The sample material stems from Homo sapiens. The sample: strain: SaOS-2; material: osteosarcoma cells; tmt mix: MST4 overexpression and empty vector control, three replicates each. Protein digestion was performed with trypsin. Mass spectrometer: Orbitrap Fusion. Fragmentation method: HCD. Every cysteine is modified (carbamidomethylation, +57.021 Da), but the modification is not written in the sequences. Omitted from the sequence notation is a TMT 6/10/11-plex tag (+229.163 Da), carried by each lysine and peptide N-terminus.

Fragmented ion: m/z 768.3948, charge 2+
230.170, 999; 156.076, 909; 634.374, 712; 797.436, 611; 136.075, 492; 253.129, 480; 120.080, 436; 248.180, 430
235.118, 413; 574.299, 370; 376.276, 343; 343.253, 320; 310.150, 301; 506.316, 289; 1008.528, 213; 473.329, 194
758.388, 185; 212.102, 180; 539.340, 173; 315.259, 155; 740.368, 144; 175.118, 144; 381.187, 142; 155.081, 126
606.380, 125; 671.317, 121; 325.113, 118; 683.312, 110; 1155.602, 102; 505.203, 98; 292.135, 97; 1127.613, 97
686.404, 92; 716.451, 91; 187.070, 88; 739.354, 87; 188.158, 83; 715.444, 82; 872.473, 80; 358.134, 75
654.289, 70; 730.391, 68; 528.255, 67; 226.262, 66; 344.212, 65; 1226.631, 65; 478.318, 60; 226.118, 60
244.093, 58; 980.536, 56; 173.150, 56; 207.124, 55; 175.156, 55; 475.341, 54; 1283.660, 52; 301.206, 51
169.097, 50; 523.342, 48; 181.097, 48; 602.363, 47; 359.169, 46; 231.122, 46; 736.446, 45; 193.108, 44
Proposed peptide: LYQYPNFAGPH (near certain)
Mods: only the fixed ones
Chemical formula: C71[13C]4H103N16[15N]O18
Monoisotopic mass: 1534.7772 Da
Error: -1.4 ppm
Bonds covered: 9 of 10
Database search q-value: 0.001
From protein: Eukaryotic translation initiation factor 2A (EIF2A, Q9BY44)
Position in protein: 200-210
Protein's organism: Homo sapiens
Order not shown by the fragments: P5-N6
Peaks accounted for: 120.08 is immonium F, 136.08 is immonium Y, 155.08 is int GP, 156.08 is y(1), 212.10 is int PN, 226.12 is int AGP, 230.17 is tag ion, 235.12 is y(2)-H2O, 253.13 is y(2), 310.15 is y(3), 315.26 is a(1), 343.25 is b(1), 359.17 is int PNF, 381.19 is y(4), 478.32 is a(2), 506.32 is b(2), 528.26 is y(5), 606.38 is a(3), 634.37 is b(3), 739.35 is y(7), 797.44 is b(4), 980.54 is a(6), 1008.53 is b(6), 1155.60 is b(7), 1226.63 is b(8), 1283.66 is b(9)